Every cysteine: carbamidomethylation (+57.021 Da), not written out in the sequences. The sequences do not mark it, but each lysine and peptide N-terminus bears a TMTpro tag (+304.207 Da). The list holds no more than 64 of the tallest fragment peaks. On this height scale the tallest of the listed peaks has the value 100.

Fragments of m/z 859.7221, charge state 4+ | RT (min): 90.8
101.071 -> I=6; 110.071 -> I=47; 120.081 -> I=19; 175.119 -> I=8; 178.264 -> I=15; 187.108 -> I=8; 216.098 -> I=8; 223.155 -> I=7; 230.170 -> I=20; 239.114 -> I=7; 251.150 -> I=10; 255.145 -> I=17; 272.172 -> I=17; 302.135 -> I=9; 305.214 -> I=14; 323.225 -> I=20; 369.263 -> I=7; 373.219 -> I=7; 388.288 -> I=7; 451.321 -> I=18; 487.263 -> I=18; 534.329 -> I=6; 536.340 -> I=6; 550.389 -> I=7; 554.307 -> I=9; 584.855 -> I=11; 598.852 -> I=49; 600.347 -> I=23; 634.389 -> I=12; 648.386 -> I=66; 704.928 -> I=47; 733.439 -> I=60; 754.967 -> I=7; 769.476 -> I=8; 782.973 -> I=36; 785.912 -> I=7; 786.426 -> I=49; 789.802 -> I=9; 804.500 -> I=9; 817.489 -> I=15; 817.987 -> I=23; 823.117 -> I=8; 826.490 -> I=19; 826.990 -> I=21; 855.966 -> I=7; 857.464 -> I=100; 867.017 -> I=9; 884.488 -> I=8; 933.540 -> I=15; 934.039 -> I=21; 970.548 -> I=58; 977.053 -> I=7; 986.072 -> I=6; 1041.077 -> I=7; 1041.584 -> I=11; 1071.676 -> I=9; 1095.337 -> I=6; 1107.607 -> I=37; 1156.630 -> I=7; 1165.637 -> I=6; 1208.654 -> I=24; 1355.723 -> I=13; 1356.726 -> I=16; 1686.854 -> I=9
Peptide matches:
1) KLGCEVLGVSVDSQFTHLAWINTPR, very strong
Modifications: only the fixed ones; Calculated monoisotopic mass: 3434.8630 Da; Mass error: -1.1 ppm; Intensity explained: 82%; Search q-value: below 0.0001; From protein: Peroxiredoxin-2 (Prdx2, Q61171); Location: 67-91; Organism: Mus musculus; Neutral mass: 3434.859 Da; Order taken from the database: L2-C4, V11-D12
Ions assigned:
101.071  imm(Q)
110.071  imm(H)
120.081  imm(F)
175.119  y1
187.108  int VS
216.098  int SQ
223.155  int HL-CO
239.114  int TH
251.150  int HL
255.145  y2-NH3
272.172  y2
302.135  int SVD
305.214  cleaved tag
369.263  b1++
373.219  y3
487.263  y4
534.329  b4++
554.307  y9++
598.852  b5++
600.347  y5
648.386  b6++
704.928  b7++
733.439  b8++
782.973  b9++
785.912  y13++
786.426  y6
817.489  b10-H2O++
817.987  b10-H2O++ isotope
826.490  b10++
826.990  b10++ isotope
857.464  y7
867.017  b11-H2O++
933.540  b12++
934.039  b12++ isotope
970.548  y8
977.053  b13++
1041.077  b14++
1041.584  b14++ isotope
1107.607  y9
1156.630  b16-NH3++
1208.654  y10
1355.723  y11
1356.726  y11 isotope

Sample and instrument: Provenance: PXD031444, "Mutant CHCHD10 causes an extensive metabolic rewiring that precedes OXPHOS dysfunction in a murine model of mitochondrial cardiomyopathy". Organism of origin: Mus musculus. The sample: material: heart. Digestion enzyme: trypsin. Fragmentation: HCD; instrument: Orbitrap Fusion Lumos.